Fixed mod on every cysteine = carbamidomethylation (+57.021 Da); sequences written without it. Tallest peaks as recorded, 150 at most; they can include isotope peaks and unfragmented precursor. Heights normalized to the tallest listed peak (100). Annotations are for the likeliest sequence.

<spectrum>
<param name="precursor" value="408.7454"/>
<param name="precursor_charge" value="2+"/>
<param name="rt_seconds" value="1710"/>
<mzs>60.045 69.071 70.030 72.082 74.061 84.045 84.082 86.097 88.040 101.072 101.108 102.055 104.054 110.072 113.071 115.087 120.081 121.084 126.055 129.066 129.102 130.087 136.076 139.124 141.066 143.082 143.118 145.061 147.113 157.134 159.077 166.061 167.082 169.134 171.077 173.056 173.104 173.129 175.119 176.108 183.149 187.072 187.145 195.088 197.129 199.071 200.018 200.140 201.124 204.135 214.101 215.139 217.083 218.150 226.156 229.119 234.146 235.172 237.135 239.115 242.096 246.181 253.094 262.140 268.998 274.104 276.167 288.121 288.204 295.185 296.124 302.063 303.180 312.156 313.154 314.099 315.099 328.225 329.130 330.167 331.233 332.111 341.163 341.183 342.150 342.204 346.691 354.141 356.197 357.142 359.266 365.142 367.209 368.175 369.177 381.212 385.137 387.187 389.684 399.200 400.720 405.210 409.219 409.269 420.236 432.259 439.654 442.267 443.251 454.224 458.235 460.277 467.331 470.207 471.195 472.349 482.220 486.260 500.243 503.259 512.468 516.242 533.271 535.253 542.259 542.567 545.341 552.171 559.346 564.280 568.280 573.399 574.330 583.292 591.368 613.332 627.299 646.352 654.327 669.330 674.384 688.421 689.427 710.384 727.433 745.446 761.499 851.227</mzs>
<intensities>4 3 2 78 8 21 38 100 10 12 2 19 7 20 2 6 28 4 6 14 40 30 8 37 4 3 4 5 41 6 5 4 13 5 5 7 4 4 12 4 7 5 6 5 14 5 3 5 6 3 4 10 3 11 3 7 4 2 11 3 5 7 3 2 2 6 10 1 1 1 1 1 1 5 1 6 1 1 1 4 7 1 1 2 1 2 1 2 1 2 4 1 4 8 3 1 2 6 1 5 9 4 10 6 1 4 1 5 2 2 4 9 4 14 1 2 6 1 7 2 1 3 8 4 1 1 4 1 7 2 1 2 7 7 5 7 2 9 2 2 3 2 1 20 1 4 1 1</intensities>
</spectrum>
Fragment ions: 86.097 = L/I immonium | 72.082 = V immonium | 147.113 = y1 | 129.102 = y1-H2O | 84.082 = K-NH3 immonium | 130.087 = y1-NH3 | 129.066 = b2 | 101.072 = a2 | 88.040 = D immonium | 74.061 = T immonium | 246.181 = y2 | 274.104 = int(GDT) | 387.187 = int(GDTI) | 312.156 = int(DTI-H2O) | 359.266 = y3 | 745.446 = y7 | 330.167 = int(DTI) | 573.399 = y5 | 688.421 = y6 | 472.349 = y4 | 101.108 = K immonium | 443.251 = int(DTII) | 727.433 = y7-H2O | 328.225 = int(TII) | 689.427 = y6 M+1
Proposed sequence: AGDTIIVK (confidence 99%)
Modifications: none
Molecular formula: C36H65N9O12
Theoretical neutral mass: 815.4753 Da
Precursor mass error: +1.2 ppm
Intensity explained: 40%
Bonds covered: 7 of 7
Observed mass: 815.476 Da

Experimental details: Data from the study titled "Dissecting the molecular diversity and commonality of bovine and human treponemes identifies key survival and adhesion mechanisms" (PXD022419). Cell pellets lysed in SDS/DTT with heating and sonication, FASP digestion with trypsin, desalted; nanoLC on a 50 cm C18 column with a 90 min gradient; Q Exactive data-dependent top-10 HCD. Conditions of this sample: organism: Treponema phagedenis; material: cell pellet. Protease for the digest: trypsin. Instrument | Q Exactive.